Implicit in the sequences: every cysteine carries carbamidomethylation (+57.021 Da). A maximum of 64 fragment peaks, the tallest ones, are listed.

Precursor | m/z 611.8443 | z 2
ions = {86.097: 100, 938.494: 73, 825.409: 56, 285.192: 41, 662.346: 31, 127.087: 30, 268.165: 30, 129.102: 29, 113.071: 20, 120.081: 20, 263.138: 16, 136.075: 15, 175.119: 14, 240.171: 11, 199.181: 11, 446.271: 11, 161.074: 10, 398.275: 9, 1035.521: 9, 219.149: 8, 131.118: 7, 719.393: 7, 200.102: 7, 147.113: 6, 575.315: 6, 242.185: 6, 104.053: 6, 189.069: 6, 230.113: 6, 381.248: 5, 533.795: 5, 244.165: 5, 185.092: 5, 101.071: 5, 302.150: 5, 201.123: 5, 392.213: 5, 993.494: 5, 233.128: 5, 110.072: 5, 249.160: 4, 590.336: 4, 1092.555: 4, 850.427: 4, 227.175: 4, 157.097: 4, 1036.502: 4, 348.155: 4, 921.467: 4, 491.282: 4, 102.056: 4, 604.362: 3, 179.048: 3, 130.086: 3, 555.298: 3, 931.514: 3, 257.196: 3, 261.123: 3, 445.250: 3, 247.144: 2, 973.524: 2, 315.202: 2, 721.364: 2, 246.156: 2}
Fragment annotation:
ion	m/z
y1+	175.119
y2+	246.156
y4+	446.271
y5+	575.315
y6+	662.346
y7+	825.409
y8+	938.494
y9++	533.795
b1+	157.097
b2+	285.192
b3+	398.275
y8-NH3+	921.467
b2-NH3+	268.165
b3-NH3+	381.248
a1+	129.102
a2+	257.196
internal SL	201.123
internal KL	242.185
immonium L/I	86.097
immonium E	102.056
immonium Y	136.075
Peptide call: [Carbamyl]-IKLYSESLAR, probability 0.99
Error: +1.9 ppm
Share of listed intensity explained: 62%
Bonds covered: 8 of 9
Residues whose order the peaks leave open: S7-L8

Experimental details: The sample originates from Homo sapiens. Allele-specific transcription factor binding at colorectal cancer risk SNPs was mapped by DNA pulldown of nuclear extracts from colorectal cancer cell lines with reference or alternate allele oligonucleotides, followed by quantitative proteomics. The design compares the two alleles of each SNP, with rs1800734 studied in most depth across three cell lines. Recorded for this sample: strain: LoVo. Digestion protease: trypsin. Fragmentation was done with HCD.